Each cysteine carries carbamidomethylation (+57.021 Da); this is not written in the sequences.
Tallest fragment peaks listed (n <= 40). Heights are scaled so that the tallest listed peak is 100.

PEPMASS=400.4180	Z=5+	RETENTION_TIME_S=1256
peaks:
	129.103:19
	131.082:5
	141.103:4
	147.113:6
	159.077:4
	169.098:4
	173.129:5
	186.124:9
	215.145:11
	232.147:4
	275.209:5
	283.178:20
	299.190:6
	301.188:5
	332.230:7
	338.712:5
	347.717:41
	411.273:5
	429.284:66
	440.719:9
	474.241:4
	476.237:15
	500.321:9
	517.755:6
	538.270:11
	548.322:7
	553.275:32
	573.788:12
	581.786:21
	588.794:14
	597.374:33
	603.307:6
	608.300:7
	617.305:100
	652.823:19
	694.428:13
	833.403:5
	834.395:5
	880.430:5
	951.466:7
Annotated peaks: 147.113 y1 | 275.209 y2 | 332.230 y3 | 429.284 y4 | 215.145 y4++ | 500.321 y5 | 597.374 y6 | 299.190 y6++ | 694.428 y7 | 347.717 y7++ | 232.147 y7+++ | 159.077 b2 | 880.430 b8 | 440.719 b8++ | 951.466 b9 | 476.237 b9++ | 553.275 b11++ | 588.794 b12++ | 617.305 b13++ | 652.823 b14++ | 129.103 y1-H2O | 411.273 y4-H2O | 608.300 b13-H2O++ | 131.082 a2 | 141.103 internal-AP-CO | 169.098 internal-AP | 186.124 internal-GK | 283.178 internal-PGK | 548.322 internal-PPAPGK
Sequence: ASLEAHRDAPGAGAPPAPGKK
Certainty: 0.99
Elemental formula: C86H140N28O27
Bonds covered: 13 of 20
Protein: Serine/threonine-protein phosphatase 6 regulatory subunit 2 (PPP6R2, O75170)
Residues: 679-699
Taxon: Homo sapiens
Stretches of unproven order: A1-S2, L3-D8, P10-G11

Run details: Species of origin: Homo sapiens. Enzyme used for proteolysis: trypsin. Which fragmentation method? HCD.